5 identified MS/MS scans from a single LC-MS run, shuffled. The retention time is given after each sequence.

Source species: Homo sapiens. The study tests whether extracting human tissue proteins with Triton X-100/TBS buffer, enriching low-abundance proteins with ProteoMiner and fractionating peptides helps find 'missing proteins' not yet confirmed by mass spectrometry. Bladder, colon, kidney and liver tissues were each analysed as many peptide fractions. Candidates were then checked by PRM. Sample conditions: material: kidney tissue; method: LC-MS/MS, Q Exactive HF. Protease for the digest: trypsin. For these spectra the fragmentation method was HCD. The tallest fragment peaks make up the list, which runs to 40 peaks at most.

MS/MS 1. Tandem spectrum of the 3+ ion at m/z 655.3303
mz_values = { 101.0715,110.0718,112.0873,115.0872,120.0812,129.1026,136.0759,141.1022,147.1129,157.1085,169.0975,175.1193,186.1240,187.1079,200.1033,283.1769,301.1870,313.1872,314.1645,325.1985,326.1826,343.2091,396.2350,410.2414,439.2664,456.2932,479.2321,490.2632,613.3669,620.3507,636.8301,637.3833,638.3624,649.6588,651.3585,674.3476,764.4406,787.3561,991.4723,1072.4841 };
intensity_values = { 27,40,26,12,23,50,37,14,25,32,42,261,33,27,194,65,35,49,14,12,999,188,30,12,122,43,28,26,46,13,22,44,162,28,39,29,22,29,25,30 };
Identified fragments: y1 +R = 175.1193; y4 +SLD = 490.2632; y5^2 +H = 314.1645; y6 +C(+57.02) = 787.3561; y8^2 +GL = 479.2321; y9 +D = 1072.4841; b3 +RAP = 325.1985; b4 +A = 396.2350; b7 +PGT = 651.3585; b7^2 = 326.1826; b8 +L = 764.4406; y1-H2O = 157.1085; p-NH3^3 = 649.6588; internal AP-CO = 141.1022; internal AP = 169.0975; immonium Q = 101.0715; immonium H = 110.0718; immonium R-NH3 = 112.0873
Hits:
1. RAPAPGTLQDGLC(+57.02)HSLDR: confident
Eluted at 45.3 min

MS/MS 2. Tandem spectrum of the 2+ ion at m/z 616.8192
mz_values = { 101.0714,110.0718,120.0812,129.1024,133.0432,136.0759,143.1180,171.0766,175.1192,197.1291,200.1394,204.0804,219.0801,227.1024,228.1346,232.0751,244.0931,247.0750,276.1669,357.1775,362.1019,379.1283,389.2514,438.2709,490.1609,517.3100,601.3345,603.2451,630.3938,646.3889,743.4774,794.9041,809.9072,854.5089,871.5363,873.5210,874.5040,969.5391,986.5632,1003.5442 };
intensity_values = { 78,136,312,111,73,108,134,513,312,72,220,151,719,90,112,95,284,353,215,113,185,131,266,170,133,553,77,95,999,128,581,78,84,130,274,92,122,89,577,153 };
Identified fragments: y1 +R = 175.1192; y2 +T = 276.1669; y3 +L = 389.2514; y4 +Q = 517.3100; y5 +L = 630.3938; y6 +L = 743.4774; y7 +Q = 871.5363; y8 +D = 986.5632; b2 +DM = 247.0750; b3 +D = 362.1019; b4 +Q = 490.1609; b5 +L = 603.2451; y7-NH3 = 854.5089; y8-NH3 = 969.5391; a2 = 219.0801; internal DQ = 244.0931; internal DQL = 357.1775; immonium Q = 101.0714
Hits:
1. DMDQLLQLTR: confident
Eluted at 78.1 min

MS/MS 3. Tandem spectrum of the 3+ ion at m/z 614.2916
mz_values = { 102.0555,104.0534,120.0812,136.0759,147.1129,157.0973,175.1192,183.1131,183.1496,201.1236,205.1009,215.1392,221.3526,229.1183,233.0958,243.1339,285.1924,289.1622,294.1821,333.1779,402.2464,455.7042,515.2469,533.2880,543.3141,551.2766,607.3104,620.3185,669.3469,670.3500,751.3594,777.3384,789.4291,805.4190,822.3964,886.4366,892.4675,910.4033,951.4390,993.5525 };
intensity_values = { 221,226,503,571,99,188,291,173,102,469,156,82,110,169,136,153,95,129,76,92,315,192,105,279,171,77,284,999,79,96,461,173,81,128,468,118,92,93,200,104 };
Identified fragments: y1 +R = 175.1192; y2 +N = 289.1622; y3 +L = 402.2464; y4 +M = 533.2880; y5 +S = 620.3185; y6 +M = 751.3594; y7 +A = 822.3964; y8 +E = 951.4390; b2 +LS = 201.1236; b5 +ENA = 515.2469; b7 +FD = 777.3384; b2-H2O = 183.1131; internal LE-CO = 215.1392; internal DL = 229.1183; internal LE = 243.1339; immonium E = 102.0555; immonium M = 104.0534; immonium F = 120.0812
Hits:
1. LSENAFDLEAMSMLNR: confident
Eluted at 91.6 min

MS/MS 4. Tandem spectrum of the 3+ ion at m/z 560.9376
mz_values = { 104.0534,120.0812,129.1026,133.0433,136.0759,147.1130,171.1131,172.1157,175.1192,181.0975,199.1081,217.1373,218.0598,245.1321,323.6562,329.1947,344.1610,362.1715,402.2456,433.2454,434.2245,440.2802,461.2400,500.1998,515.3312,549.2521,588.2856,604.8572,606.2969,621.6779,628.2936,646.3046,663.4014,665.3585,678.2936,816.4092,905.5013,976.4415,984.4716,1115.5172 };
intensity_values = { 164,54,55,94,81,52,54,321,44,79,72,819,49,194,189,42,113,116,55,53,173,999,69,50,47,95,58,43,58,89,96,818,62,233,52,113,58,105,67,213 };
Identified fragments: y1 +K = 147.1130; y4 +GTE = 434.2245; y5 +D = 549.2521; y6 +P = 646.3046; y6^2 = 323.6562; y8 +GL = 816.4092; y9 +C(+57.02) = 976.4415; b2 +ML = 245.1321; b5 +PTY = 606.2969; y1-H2O = 129.1026; y6-H2O = 628.2936; b5-H2O = 588.2856; a2 = 217.1373; internal GL = 171.1131; internal PT-H2O = 181.0975; internal PT = 199.1081; internal C(+57.02)G = 218.0598; internal PTY-H2O = 344.1610; internal PTY = 362.1715; internal PTYV = 461.2400; internal PDGTE = 500.1998; internal PTYVC(+57.02)G = 678.2936; immonium M = 104.0534; immonium C(cam) = 133.0433; immonium Y = 136.0759
Hits:
1. MLPTYVC(+57.02)GLPDGTEK: confident
Eluted at 61.1 min

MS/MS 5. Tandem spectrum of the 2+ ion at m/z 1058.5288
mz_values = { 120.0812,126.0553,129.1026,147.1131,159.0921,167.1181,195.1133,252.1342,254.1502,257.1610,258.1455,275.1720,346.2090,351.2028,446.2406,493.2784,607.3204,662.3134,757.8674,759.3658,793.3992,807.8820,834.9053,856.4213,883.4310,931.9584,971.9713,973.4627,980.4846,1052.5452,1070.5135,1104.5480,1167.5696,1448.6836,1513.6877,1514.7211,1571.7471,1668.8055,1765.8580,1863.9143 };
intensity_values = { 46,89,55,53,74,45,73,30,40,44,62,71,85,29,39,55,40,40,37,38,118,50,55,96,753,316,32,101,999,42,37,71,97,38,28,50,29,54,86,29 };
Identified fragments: y1 +K = 147.1131; y2 +Q = 275.1720; y3 +A = 346.2090; y4 +F = 493.2784; y5 +N = 607.3204; y6 +W = 793.3992; y9 +PVD = 1104.5480; y13 = 1514.7211; y13^2 = 757.8674; y14 +G = 1571.7471; y15 +P = 1668.8055; y15^2 = 834.9053; y16 +P = 1765.8580; y16^2 = 883.4310; y17^2 +P = 931.9584; y18^2 +P = 980.4846; b3 +GVP = 254.1502; b4 +P = 351.2028; y2-H2O = 257.1610; y2-NH3 = 258.1455; y18-NH3^2 = 971.9713; a2 = 129.1026; internal PP-CO = 167.1181; internal PP = 195.1133; internal PPG = 252.1342; internal PPPPG = 446.2406; immonium F = 120.0812; immonium W = 159.0921
Hits:
1. GVPPPPGPPSEPVDWNFAQK: confident
Eluted at 68.2 min